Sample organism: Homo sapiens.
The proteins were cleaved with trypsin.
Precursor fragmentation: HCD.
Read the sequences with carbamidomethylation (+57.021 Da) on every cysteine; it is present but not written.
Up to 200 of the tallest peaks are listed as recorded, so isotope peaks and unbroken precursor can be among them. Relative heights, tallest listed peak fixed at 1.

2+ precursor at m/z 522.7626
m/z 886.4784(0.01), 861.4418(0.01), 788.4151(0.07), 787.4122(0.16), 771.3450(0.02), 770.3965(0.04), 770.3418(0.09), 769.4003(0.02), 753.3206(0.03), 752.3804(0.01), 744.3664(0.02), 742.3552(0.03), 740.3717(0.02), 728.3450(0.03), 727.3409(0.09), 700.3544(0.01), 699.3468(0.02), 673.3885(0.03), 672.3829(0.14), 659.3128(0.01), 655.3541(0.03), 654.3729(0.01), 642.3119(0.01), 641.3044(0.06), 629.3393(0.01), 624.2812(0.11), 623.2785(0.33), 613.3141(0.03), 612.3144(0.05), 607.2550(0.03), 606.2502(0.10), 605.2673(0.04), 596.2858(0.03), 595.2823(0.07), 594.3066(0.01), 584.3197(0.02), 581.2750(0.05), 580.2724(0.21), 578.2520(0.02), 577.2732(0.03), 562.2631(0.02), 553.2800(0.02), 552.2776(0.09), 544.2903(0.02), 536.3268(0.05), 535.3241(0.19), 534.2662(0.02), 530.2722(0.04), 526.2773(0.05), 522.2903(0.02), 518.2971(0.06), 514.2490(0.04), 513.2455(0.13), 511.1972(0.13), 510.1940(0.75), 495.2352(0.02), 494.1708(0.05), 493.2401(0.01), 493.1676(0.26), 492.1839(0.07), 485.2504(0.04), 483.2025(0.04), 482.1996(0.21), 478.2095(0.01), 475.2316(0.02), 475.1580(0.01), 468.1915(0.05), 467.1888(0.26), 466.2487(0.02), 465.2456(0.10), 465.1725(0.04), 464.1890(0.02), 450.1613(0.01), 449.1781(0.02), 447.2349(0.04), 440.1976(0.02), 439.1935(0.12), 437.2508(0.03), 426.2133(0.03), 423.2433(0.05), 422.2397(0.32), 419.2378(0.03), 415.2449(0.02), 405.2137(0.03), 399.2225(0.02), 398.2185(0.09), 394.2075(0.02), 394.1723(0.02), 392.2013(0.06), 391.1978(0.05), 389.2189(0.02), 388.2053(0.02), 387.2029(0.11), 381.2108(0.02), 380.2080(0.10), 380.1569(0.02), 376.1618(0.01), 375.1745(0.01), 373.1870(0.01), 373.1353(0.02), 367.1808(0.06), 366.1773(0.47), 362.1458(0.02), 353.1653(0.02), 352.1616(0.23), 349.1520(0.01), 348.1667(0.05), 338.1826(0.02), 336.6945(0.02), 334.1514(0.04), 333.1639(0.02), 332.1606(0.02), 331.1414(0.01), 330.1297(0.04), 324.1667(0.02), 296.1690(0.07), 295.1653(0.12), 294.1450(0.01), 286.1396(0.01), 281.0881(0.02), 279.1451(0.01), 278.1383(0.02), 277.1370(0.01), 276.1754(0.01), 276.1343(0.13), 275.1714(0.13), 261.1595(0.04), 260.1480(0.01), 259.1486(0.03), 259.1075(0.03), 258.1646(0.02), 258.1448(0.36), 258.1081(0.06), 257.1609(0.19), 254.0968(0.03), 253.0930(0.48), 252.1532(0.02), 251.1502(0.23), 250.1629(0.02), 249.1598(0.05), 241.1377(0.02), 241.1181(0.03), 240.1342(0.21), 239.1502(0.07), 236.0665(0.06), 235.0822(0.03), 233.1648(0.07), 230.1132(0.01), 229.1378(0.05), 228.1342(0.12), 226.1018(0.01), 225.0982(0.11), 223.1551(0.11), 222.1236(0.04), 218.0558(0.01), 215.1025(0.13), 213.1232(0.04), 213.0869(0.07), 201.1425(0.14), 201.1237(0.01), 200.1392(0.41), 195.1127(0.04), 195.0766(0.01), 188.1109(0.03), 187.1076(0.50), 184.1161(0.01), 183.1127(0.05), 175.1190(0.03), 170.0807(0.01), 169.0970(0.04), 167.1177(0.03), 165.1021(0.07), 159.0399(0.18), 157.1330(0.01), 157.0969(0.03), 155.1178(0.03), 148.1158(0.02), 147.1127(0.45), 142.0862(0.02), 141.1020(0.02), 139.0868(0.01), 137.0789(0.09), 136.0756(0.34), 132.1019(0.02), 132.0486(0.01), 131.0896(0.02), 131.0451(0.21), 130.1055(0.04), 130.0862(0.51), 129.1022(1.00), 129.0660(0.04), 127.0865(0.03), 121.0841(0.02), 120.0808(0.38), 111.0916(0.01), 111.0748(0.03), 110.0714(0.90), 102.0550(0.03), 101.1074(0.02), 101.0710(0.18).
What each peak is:
147.1127 y1
275.1714 y2
422.2397 y3
535.3241 y4
672.3829 y5
336.6945 y5(2+)
787.4122 y6
394.2075 y6(2+)
886.4784 y7
159.0399 b1
258.1081 b2
373.1353 b3
510.1940 b4
623.2785 b5
770.3418 b6
129.1022 y1-H2O
130.0862 y1-NH3
257.1609 y2-H2O
258.1448 y2-NH3
405.2137 y3-NH3
518.2971 y4-NH3
655.3541 y5-NH3
769.4003 y6-H2O
492.1839 b4-H2O
605.2673 b5-H2O
131.0451 a1
230.1132 a2
482.1996 a4
595.2823 a5
742.3552 a6
352.1616 internal VDH
366.1773 internal DHL
389.2189 internal LFQ
398.2185 internal HLF
465.2456 internal VDHL
513.2455 internal DHLF
526.2773 internal HLFQ
101.0710 imm Q
101.1074 imm K
110.0714 imm H
120.0808 imm F
111.0748 imm H+i
121.0841 imm F+i
130.1055 y1-H2O+i
131.0896 y1-NH3+i
132.0486 a1+i
148.1158 y1+i
258.1646 y2-H2O+i
259.1486 y2-NH3+i
276.1754 y2+i
353.1653 internal VDH+i
367.1808 internal DHL+i
399.2225 internal HLF+i
423.2433 y3+i
466.2487 internal VDHL+i
483.2025 a4+i
511.1972 b4+i
514.2490 internal DHLF+i
536.3268 y4+i
596.2858 a5+i
624.2812 b5+i
673.3885 y5+i
771.3450 b6+i
788.4151 y6+i
Likeliest peptide: [Carbamyl]-DVDHLFQK
Confidence in the match: near certain, 99%
Modifications: carbamylation on the N-terminus | Elemental formula: C46H69N13O15 | Calculated monoisotopic mass: 1043.5036 Da | Error: +6.7 ppm | Explained intensity: 55% | Backbone bonds with an ion: 7 of 7 | Observed mass: 1043.511 Da | Residues whose order the peaks leave open: none